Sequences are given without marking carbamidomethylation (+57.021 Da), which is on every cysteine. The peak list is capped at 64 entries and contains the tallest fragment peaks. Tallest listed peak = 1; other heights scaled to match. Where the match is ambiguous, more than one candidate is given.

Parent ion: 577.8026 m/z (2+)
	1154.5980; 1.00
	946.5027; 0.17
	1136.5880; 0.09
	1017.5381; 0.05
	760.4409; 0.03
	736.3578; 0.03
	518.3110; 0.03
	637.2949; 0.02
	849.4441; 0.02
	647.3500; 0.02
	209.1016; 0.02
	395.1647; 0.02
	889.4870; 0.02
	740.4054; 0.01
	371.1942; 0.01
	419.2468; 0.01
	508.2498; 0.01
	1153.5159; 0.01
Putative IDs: {"HAGELEVIMR": "very strong, 99%"}
Mods: none; Formula: C49H83N15O15S; Precursor error: -0.6 ppm; Intensity explained: 93%; Bond coverage: 8 of 9; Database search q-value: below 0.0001; Protein match: Phospho-2-dehydro-3-deoxyheptonate aldolase (CCNA_01463, A0A0H3C6M7); Protein positions: 94-103; Order taken from the database: M9-R10
Matched peaks:
mz,ion
209.1016,b2
371.1942,int. AGEL
395.1647,b4
419.2468,y3
508.2498,b5
518.3110,y4
637.2949,b6
647.3500,y5
736.3578,b7
760.4409,y6
849.4441,b8
889.4870,y7
946.5027,y8
1017.5381,y9
1154.5980,prec

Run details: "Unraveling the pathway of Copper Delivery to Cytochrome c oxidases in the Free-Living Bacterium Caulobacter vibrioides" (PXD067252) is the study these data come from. Origin (species): Caulobacter vibrioides NA1000. Proteolysis: trypsin. Spectra were acquired on timsTOF Pro.